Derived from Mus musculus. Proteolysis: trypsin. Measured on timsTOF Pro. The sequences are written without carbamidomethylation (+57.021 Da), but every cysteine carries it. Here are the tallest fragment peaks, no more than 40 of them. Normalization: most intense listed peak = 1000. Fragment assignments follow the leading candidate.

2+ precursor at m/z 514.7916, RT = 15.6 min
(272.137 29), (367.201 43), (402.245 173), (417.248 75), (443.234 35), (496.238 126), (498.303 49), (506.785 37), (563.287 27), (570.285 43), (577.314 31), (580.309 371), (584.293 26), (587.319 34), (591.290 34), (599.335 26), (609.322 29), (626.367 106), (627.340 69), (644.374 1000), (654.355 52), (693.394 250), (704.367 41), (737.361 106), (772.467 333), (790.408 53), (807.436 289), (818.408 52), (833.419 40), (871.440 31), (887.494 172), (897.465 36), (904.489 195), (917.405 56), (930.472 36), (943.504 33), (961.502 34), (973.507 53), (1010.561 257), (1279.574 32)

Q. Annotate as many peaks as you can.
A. 272.137 y2-NH3; 367.201 b3-H2O; 402.245 y3; 496.238 b4-H2O; 498.303 y4-NH3; 599.335 a5; 609.322 b5-H2O; 626.367 y5-H2O; 627.340 b5; 644.374 y5; 772.467 y6; 887.494 y7

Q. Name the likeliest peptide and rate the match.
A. (+27.99)-IDKELINR (85%); else another sequence or form (15%)

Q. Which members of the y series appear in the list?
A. y3, y5, y6 and y7.